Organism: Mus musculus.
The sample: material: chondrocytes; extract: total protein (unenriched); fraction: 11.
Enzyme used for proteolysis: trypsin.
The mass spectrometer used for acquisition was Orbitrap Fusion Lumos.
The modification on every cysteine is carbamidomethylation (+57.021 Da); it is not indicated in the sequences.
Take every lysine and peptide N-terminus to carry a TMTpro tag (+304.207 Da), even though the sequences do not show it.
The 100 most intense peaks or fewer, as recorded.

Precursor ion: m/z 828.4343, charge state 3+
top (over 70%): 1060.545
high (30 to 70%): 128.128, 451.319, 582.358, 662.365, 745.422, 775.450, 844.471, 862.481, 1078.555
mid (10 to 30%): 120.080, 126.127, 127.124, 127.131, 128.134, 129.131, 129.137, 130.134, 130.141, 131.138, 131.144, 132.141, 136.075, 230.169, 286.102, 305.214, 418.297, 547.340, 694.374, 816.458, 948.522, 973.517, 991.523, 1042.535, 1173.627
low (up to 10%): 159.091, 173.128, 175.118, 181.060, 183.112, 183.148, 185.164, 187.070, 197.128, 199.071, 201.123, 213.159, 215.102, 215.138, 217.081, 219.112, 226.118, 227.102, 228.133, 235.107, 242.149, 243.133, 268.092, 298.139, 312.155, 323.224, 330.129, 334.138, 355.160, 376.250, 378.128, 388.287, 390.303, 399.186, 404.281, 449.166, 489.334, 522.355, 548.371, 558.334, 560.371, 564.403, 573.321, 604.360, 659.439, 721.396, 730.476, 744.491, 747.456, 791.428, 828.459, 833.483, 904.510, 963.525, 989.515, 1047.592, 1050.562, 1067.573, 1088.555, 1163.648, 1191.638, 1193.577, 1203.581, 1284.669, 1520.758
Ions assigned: 451.319: y1+; 582.358: y2+; 745.422: y3+; 816.458: y4+; 963.525: y5+; 1193.577: y7+; 418.297: b1+; 547.340: b2+; 662.365: b3+; 775.450: b4+; 862.481: b5+; 991.523: b6+; 1078.555: b7+; 1191.638: b8+; 1520.758: b11+; 844.471: b5-H2O+; 973.517: b6-H2O+; 1060.545: b7-H2O+; 1173.627: b8-H2O+; 390.303: a1+; 747.456: a4+; 1050.562: a7+; 1163.648: a8+; 173.128: internal LS-CO; 183.112: internal LS-H2O; 185.164: internal IV-CO; 199.071: internal SE-H2O; 201.123: internal LS; 213.159: internal IV; 215.102: internal VN[Deamidated]; 217.081: internal SE; 219.112: internal FA; 235.107: internal AY; 330.129: internal VN[Deamidated]D; 334.138: internal DFA; 378.128: internal N[Deamidated]DF; 449.166: internal N[Deamidated]DFA; 120.080: F immonium; 136.075: Y immonium; 305.214: intact tag; 126.127: tag reporter; 127.124: tag reporter; 127.131: tag reporter; 128.128: tag reporter; 128.134: tag reporter; 129.131: tag reporter; 129.137: tag reporter; 130.134: tag reporter; 130.141: tag reporter; 131.138: tag reporter; 131.144: tag reporter; 132.141: tag reporter
Match: LEDLSESIVN[Deamidated]DFAYMK
ID confidence: 35%